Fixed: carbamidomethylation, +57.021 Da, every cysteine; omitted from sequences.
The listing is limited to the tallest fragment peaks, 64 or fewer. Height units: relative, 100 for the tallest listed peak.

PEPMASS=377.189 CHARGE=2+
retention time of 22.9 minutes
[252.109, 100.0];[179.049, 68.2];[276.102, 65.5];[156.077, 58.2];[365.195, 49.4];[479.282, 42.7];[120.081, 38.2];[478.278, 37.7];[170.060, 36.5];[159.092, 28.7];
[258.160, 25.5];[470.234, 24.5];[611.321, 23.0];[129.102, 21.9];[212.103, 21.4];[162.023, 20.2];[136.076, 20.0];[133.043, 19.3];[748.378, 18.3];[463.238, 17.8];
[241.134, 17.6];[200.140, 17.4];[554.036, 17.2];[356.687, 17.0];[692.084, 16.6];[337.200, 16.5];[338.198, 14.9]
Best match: GGHILPC - 0.95
Elemental formula: C32H52N10O9S
Intensity explained: 42%
Cleavages seen: 4 of 6
Protein match: Sucrase-isomaltase, intestinal (SI, P14410)
Observed mass: 752.363 Da
Order not fixed by the main ion series: G1-H3
Labelled peaks: {"133.04": "imm. C(cam)", "179.05": "y1", "252.11": "b3", "276.10": "y2", "337.20": "a4", "365.20": "b4", "478.28": "b5"}

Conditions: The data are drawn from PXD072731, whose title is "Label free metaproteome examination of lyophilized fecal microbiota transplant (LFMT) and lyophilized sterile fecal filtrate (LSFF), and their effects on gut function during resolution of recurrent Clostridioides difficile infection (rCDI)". Origin (species): Homo sapiens. The proteins had been digested by trypsin. Fragmentation by HCD; spectra measured on Orbitrap Exploris 480.